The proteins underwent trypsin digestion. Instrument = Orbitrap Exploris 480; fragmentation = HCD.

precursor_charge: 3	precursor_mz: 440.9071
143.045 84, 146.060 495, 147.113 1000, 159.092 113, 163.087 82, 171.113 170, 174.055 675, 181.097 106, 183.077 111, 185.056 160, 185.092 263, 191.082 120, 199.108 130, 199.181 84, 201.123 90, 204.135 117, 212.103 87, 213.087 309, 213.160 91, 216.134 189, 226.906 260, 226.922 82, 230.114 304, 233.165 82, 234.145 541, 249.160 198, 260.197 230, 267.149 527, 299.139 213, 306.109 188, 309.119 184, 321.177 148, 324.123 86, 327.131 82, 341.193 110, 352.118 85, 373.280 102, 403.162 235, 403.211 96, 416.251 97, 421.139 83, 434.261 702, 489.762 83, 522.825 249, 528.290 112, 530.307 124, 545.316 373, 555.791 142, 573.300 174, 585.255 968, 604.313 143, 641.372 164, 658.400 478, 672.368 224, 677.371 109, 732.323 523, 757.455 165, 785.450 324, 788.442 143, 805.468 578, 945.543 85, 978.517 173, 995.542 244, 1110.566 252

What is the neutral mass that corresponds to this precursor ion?
Subtract 1.00728 from the m/z and multiply the result by 3: 1319.699 Da.

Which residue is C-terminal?
Lysine, written K.

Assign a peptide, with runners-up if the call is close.
IPDW(kyn)FLNRQK
Certainty: 0.90
Next best: none found

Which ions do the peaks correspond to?
y1 = 147.113, Imm-W = 159.092, int PDW(kyn) = 403.162, y9+++ = 403.211, y7-NH3++ = 489.762, y4-NH3 = 528.290, y4 = 545.316, y8++ = 555.791, y9++ = 604.313, y5-NH3 = 641.372, y5 = 658.400, y6-NH3 = 788.442, y6 = 805.468, y7-NH3 = 978.517, y7 = 995.542, y8 = 1110.566